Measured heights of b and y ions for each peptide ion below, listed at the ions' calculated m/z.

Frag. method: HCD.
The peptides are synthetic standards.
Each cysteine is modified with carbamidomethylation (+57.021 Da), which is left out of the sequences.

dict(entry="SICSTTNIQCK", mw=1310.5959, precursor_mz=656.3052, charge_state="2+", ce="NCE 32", mz=[1111.487, 951.456, 877.408, 864.424, 763.377, 662.329, 556.247, 548.286, 435.202, 432.716, 361.154, 307.143, 201.123, 147.113], abundance=[100, 94, 4, 67, 58, 37, 18, 27, 44, 2, 24, 61, 51, 20], ion=["y9", "y8", "b8", "y7", "y6", "y5", "y9++", "y4", "y3", "y7++", "b3", "y2", "b2", "y1"])

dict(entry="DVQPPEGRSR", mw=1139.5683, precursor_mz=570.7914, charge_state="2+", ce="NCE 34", mz=[798.422, 701.369, 513.278, 475.274, 463.744, 399.714, 351.188, 343.161, 262.151, 215.103, 175.119], abundance=[32, 9, 100, 7, 10, 78, 4, 8, 1, 8, 10], ion=["y7", "y6", "y9++", "y4", "y8++", "y7++", "y6++", "b3", "y2", "b2", "y1"])

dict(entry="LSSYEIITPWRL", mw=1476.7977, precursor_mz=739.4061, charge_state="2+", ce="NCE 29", mz=[1364.721, 1346.710, 1277.689, 1190.657, 1027.594, 907.477, 898.551, 806.429, 785.467, 693.345, 673.859, 672.383, 595.832, 580.261, 571.335, 474.282, 451.219, 288.203, 288.155, 201.123, 132.102], abundance=[9, 1, 16, 13, 39, 2, 58, 3, 99, 17, 2, 100, 1, 27, 85, 3, 3, 5, 6, 15, 1], ion=["y11", "b11", "y10", "y9", "y8", "b8", "y7", "b7", "y6", "b6", "b11++", "y5", "y9++", "b5", "y4", "y3", "b4", "y2", "b3", "b2", "y1"])

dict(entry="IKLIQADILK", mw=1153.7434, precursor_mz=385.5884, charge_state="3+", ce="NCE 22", mz=[895.561, 800.488, 782.477, 687.404, 596.413, 559.345, 521.337, 488.308, 468.354, 457.289, 391.742, 373.281, 355.270, 344.205, 334.229, 298.710, 260.197, 242.186, 147.113], abundance=[6, 7, 6, 15, 4, 69, 100, 34, 4, 3, 4, 17, 7, 7, 3, 14, 15, 13, 19], ion=["b8", "y7", "b7", "y6", "b5", "y5", "y9++", "y4", "b4", "y8++", "b7++", "y3", "b3", "y6++", "b6++", "b5++", "y2", "b2", "y1"])

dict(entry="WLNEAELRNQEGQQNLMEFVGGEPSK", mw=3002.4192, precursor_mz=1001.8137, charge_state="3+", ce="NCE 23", mz=[1620.769, 1568.745, 1440.687, 1435.689, 1409.177, 1383.665, 1352.635, 1337.122, 1307.630, 1295.614, 1254.623, 1244.090, 1231.092, 1215.579, 1195.574, 1193.587, 1166.045, 1131.053, 1126.564, 1092.511, 1080.503, 1074.511, 1027.989, 1012.521, 996.460, 962.469, 949.463, 939.439, 905.927, 875.409, 856.420, 848.906, 820.420, 810.888, 784.876, 782.377, 743.336, 720.847, 718.348, 692.336, 673.352, 654.319, 627.815, 614.293, 574.283, 543.256, 540.755, 517.262, 460.240, 414.214, 331.198, 300.171, 234.145, 147.113], abundance=[4, 6, 5, 10, 7, 14, 64, 7, 27, 12, 8, 3, 27, 8, 24, 21, 6, 15, 6, 14, 69, 16, 11, 12, 100, 50, 54, 4, 34, 7, 7, 27, 43, 7, 19, 4, 8, 5, 12, 14, 35, 1, 5, 10, 85, 19, 2, 19, 8, 20, 92, 56, 5, 6], ion=["y15", "b13", "b12", "y13", "y25++", "b11", "y24++", "b23++", "y12", "y23++", "b10", "b21++", "y22++", "b20++", "y21++", "y11", "b19++", "y20++", "b9", "b18++", "y10", "y19++", "b17++", "b8", "y18++", "b16++", "y9", "y17++", "b15++", "y16++", "b7", "b14++", "y8", "y15++", "b13++", "y14++", "b6", "b12++", "y13++", "b11++", "y7", "y12++", "b10++", "b5", "y6", "b4", "y10++", "y5", "y4", "b3", "y3", "b2", "y2", "y1"])

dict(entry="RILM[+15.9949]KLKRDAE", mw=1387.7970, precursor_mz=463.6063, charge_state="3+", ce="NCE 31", mz=[1006.535, 859.500, 771.491, 731.405, 658.407, 621.379, 618.321, 616.855, 585.861, 560.313, 530.312, 503.771, 490.226, 450.297, 430.253, 386.249, 383.277, 366.206, 329.707, 309.664, 270.192, 265.660, 219.098, 148.060], abundance=[1, 11, 3, 53, 17, 12, 100, 4, 16, 6, 31, 4, 21, 3, 16, 23, 38, 39, 4, 4, 10, 5, 11, 26], ion=["y8", "y7", "b6", "y6", "b5", "b10++", "y5", "y10++", "b9++", "y9++", "b4", "y8++", "y4", "b7++", "y7++", "b6++", "b3", "y6++", "b5++", "y5++", "b2", "b4++", "y2", "y1"])

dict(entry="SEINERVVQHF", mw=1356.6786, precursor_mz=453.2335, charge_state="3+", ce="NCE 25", mz=[785.442, 635.831, 629.341, 596.807, 571.309, 530.272, 514.767, 457.746, 431.204, 303.145, 217.082, 166.086], abundance=[1, 14, 1, 1, 100, 2, 28, 3, 2, 6, 24, 12], ion=["y6", "y10++", "y5", "b10++", "y9++", "y4", "y8++", "y7++", "y3", "y2", "b2", "y1"])

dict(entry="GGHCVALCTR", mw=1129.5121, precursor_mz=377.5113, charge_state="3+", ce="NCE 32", mz=[620.318, 582.245, 549.281, 511.208, 436.197, 412.140, 360.197, 276.167, 275.144, 252.109, 218.602, 175.119, 115.050], abundance=[16, 23, 63, 15, 100, 18, 2, 22, 1, 16, 3, 33, 1], ion=["y5", "b6", "y4", "b5", "y3", "b4", "y6++", "y2", "y4++", "b3", "y3++", "y1", "b2"])

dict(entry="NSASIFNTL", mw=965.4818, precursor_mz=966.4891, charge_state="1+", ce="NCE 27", mz=[835.394, 765.414, 734.347, 694.377, 620.304, 607.345, 494.261, 473.235, 360.151, 347.193, 273.119, 233.150, 202.082], abundance=[100, 8, 37, 22, 68, 17, 64, 60, 97, 22, 42, 19, 28], ion=["b8", "y7", "b7", "y6", "b6", "y5", "y4", "b5", "b4", "y3", "b3", "y2", "b2"])